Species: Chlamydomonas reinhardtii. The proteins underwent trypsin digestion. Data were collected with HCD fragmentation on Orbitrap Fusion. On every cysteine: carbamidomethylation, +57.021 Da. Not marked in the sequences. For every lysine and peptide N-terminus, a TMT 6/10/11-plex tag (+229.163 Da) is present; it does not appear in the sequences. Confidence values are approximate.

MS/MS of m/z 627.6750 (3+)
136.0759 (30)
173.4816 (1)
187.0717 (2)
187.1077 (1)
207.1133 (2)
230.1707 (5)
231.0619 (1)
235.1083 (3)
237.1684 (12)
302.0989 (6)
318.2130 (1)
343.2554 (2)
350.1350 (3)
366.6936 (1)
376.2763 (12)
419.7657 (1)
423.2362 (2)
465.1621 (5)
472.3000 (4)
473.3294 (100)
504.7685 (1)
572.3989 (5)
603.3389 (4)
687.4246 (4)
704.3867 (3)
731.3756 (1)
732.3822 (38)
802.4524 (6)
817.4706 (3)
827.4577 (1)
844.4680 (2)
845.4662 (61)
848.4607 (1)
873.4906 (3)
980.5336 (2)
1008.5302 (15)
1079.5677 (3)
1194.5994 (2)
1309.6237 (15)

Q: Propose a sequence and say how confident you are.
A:
  IEMELYADDVPK (99%)

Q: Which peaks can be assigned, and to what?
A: 136.0759 = immonium Y, 187.0717 = int. AD, 207.1133 = int. YA-CO, 230.1707 = intact tag, 231.0619 = int. DD, 235.1083 = int. YA, 237.1684 = y2++, 302.0989 = int. ADD, 343.2554 = b1+, 350.1350 = int. YAD, 376.2763 = y1+, 465.1621 = int. YADD, 472.3000 = b2+, 473.3294 = y2+, 572.3989 = y3+, 603.3389 = b3+, 687.4246 = y4+, 704.3867 = a4+, 732.3822 = b4+, 802.4524 = y5+, 817.4706 = a5+, 827.4577 = b5-H2O+, 845.4662 = b5+, 873.4906 = y6+, 980.5336 = a6+, 1008.5302 = b6+, 1079.5677 = b7+, 1194.5994 = b8+, 1309.6237 = b9+

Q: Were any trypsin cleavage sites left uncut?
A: No, none.